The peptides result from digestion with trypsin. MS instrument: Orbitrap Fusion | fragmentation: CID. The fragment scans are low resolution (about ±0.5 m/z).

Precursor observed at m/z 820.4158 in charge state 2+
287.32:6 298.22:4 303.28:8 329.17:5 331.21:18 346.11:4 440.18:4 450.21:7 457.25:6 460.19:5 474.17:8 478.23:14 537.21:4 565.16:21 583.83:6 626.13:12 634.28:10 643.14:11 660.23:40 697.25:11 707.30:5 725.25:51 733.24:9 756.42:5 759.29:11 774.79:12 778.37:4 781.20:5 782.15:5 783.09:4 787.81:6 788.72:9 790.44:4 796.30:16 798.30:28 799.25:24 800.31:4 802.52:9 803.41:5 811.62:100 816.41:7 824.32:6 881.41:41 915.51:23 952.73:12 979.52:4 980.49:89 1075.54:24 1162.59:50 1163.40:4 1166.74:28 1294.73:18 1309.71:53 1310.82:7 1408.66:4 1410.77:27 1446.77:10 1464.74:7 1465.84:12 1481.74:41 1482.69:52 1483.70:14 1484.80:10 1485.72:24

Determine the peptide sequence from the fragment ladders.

The precursor sits at m/z 820.4158 with charge 2+, so the neutral mass is 1638.817 Da.

y ions, from the C-terminus, starting at water plus a proton (19.018):
y(n) 346.11: +327.09 = an unassigned stretch
y(n) 474.17: +128.06 = Q
y(n) 660.23: +186.06 = W
y(n) 759.29: +99.06 = V
y(n) 816.41: +57.12 = G
y(n) 915.51: +99.10 = V
y(n) 1075.54: +160.03 = C(+57.02)
y(n) 1162.59: +87.05 = S
y(n) 1309.71: +147.12 = F
What remains between the final y ion and the whole peptide (MH+)? 330.11 = T with the terminal +229.16

The b series goes from the N-terminus, and its starting value is a proton (1.007):
b1 331.21: +330.20 = T with the terminal +229.16
b2 478.23: +147.02 = F
b3 565.16: +86.93 = S
b4 725.25: +160.09 = C(+57.02)
b5 824.32: +99.07 = V
b6 881.41: +57.09 = G
b7 980.49: +99.08 = V
b8 1166.74: +186.25 = W
b9 1294.73: +127.99 = Q
b10 1408.66: +113.93 = N
b11 1465.84: +57.18 = G
The last b ion falls 155.97 short of MH+ minus water, which corresponds to R

Result: [TMT6plex]-TFSC[Carbamidomethyl]VGVWQNGR, 1638.814 Da (calculated).

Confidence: confident
Explained peaks:
| m/z | ion |
|---|---|
| 303.28 | a1 |
| 329.17 | y3-NH3 |
| 331.21 | b1 |
| 346.11 | y3 |
| 450.21 | a2 |
| 457.25 | y4-NH3 |
| 460.19 | b2-H2O |
| 474.17 | y4 |
| 478.23 | b2 |
| 537.21 | a3 |
| 565.16 | b3 |
| 643.14 | y5-NH3 |
| 660.23 | y5 |
| 697.25 | a4 |
| 707.30 | b4-H2O |
| 725.25 | b4 |
| 759.29 | y6 |
| 796.30 | a5 |
| 811.62 | precursor-H2O++ |
| 816.41 | y7 |
| 824.32 | b5 |
| 881.41 | b6 |
| 915.51 | y8 |
| 980.49 | b7 |
| 1075.54 | y9 |
| 1162.59 | y10 |
| 1163.40 | y10 isotope |
| 1166.74 | b8 |
| 1294.73 | b9 |
| 1309.71 | y11 |
| 1310.82 | y11 isotope |
| 1408.66 | b10 |
| 1465.84 | b11 |